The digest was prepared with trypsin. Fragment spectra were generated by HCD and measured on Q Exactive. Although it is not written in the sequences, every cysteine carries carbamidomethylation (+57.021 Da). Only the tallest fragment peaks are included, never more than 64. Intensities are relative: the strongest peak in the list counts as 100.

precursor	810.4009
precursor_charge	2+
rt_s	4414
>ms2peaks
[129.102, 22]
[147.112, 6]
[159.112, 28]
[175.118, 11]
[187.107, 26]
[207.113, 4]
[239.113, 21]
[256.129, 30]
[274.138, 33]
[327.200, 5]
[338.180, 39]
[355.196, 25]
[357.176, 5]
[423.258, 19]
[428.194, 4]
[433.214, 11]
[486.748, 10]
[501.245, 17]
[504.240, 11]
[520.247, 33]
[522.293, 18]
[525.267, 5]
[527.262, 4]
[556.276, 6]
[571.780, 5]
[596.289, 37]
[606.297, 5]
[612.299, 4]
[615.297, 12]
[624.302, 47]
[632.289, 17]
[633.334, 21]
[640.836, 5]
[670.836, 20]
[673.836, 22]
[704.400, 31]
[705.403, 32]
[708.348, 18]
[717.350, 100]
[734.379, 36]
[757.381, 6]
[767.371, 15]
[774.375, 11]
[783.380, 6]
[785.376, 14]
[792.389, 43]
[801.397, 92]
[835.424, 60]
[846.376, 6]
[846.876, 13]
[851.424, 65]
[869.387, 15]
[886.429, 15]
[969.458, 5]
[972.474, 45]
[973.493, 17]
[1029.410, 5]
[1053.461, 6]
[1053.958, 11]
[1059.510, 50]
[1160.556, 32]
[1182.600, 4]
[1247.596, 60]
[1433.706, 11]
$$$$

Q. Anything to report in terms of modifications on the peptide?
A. Modifications to report: none.

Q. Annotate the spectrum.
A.
m/z 175.118: y1 +R
m/z 433.214: y5
m/z 520.247: y6 +S
m/z 633.334: y7 +I
m/z 734.379: y8 +T
m/z 835.424: y9 +T
m/z 972.474: y10 +H
m/z 486.748: y10(2+)
m/z 1059.510: y11 +S
m/z 1160.556: y12 +T
m/z 1247.596: y13 +S
m/z 624.302: y13(2+)
m/z 673.836: y14(2+) +V
m/z 1433.706: y15 +S
m/z 717.350: y15(2+)
m/z 187.107: b2 +SV
m/z 274.138: b3 +S
m/z 785.376: b8
m/z 886.429: b9 +T
m/z 571.780: y12-18(2+)
m/z 615.297: y13-18(2+)
m/z 708.348: y15-18(2+)
m/z 256.129: b3-18
m/z 355.196: b4-18
m/z 767.371: b8-18
m/z 969.458: b10-18
m/z 159.112: a2
m/z 757.381: a8
m/z 801.397: prec-18(2+)
m/z 239.113: int(HT)

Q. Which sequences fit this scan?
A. SVSVSTSHTTISGGGSR
Est. probability: 99%

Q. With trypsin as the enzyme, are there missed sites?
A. None.

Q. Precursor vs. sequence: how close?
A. The calculated m/z equals 810.4028; accordingly, the error equals -2.4 ppm.

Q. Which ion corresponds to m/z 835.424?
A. For m/z 835.424, the assignment is y9: the last 9 residues (TTISGGGSR), charge 1+.